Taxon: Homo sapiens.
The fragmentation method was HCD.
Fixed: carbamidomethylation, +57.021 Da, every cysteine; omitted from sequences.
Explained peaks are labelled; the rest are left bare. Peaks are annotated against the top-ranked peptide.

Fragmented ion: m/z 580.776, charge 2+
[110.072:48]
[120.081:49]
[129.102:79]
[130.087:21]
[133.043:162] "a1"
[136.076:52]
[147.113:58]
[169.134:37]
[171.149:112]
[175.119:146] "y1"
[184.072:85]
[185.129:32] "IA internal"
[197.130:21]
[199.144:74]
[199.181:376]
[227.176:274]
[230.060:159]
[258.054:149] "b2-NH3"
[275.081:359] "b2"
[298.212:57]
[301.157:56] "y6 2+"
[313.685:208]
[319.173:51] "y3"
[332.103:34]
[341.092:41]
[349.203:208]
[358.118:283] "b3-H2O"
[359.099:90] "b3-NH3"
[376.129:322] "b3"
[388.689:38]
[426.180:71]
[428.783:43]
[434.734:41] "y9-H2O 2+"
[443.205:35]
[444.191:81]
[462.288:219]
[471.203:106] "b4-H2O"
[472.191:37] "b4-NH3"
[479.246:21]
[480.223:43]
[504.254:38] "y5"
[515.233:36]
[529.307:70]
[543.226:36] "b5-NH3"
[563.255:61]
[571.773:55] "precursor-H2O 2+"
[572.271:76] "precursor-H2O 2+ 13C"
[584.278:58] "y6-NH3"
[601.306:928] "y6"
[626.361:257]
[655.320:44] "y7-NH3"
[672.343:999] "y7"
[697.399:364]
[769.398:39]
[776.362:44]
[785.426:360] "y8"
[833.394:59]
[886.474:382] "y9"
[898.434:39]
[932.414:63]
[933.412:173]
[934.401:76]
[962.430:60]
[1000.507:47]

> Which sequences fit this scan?
CNTIAPNAGSR, probability 0.99

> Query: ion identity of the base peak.
The peak at m/z 672.343 belongs to y7, i.e. the last 7 residues (APNAGSR), charge 1+.

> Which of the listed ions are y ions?
y1, y3, y5, y6, y7, y8 and y9.

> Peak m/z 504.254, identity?
The ion observed at m/z 504.254 is y5. It represents the last 5 residues (NAGSR), charge 1+.